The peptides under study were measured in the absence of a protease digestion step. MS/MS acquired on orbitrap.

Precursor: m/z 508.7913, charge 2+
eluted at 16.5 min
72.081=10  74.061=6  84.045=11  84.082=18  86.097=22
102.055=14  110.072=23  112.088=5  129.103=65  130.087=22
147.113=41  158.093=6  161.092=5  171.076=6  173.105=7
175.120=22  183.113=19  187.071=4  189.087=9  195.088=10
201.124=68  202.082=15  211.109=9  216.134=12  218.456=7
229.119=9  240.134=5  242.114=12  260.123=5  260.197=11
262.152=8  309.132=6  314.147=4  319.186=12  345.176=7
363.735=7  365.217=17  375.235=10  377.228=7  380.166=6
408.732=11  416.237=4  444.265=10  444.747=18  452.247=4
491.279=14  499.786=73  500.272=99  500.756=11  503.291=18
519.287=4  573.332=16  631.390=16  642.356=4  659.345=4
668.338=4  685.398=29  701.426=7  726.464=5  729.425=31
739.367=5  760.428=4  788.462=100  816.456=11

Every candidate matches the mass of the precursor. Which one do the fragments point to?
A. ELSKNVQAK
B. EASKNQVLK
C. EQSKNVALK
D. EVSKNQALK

Answer: D (EVSKNQALK). The b and y ions that match come to 2 for A, 3 for B, 3 for C and 7 for D.

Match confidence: 0.99
Identified fragments: 147.113 y1 +K | 260.197 y2 +L | 573.332 y5 +NQA | 701.426 y6 +K | 788.462 y7 +S | 444.265 y8²⁺ +V | 229.119 b2 +EV | 129.103 y1-H2O | 130.087 y1-NH3 | 211.109 b2-H2O | 668.338 b6-H2O | 739.367 b7-H2O | 102.055 a1 | 201.124 a2 | 499.786 prec-H2O²⁺ | 500.272 prec-NH3²⁺ | 216.134 internal-SK | 314.147 internal-NQA | 72.081 imm V | 84.045 imm E-H2O | 84.082 imm K-NH3 | 86.097 imm L/I